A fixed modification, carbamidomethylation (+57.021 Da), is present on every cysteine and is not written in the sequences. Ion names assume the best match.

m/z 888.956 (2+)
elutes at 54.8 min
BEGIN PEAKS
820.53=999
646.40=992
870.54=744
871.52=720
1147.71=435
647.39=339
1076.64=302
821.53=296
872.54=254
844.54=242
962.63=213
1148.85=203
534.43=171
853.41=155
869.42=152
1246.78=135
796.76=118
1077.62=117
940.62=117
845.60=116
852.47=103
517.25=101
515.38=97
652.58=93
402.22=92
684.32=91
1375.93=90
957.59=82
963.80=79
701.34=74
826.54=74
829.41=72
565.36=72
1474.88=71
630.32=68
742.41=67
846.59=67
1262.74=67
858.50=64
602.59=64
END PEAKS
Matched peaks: y5 (515.38), y6 (652.58), y8 (820.53), y10 (962.63), y11 (1076.64), y12 (1147.71), y13 (1246.78), y14 (1375.93), y16++ (796.76), b6 (630.32), b7 (701.34), b10 (957.59), b13 (1262.74), b15 (1474.88), b7-NH3 (684.32), b9-NH3 (869.42), a9 (858.50), b4 or y4 (402.22), y8 iso1 (821.53), y10 iso1 (963.80), y11 iso1 (1077.62), y12 iso1 (1148.85)
Candidates, best first:
- NASEEVANAAPAHLVAGR (almost certain)
Modified residues: none; Bond coverage: 10 of 17; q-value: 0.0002; Protein match: TonB-dependent receptor (MXAN_0518, Q1DEY6); Location: 851-868; Measured neutral mass: 1775.897 Da; Order taken from the database: N1-A2, S3-E4, P11-A12, L14-V15, A16-R18

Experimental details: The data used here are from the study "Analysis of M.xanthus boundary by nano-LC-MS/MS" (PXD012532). Organism: Myxococcus xanthus DK 1622. Colony cells at interaction zone scraped from CTT agar, sonicated in PBS, reduced/alkylated, filter desalted, trypsin in-solution digest, ZipTip C18; nano-LC C18 (Reprosil) 120 min gradient, LTQ Orbitrap Velos Pro, DDA top10 CID. Sample details: strain: DK1622; material: colony cells from interaction zone; medium: CTT agar (1.5%); pairing: wild type with wild type (non-boundary); genotype: wild type. Proteins were cut into peptides with trypsin. Instrument: LTQ Orbitrap Velos, CID. Fragment masses are of low resolution, good to about 0.5 m/z.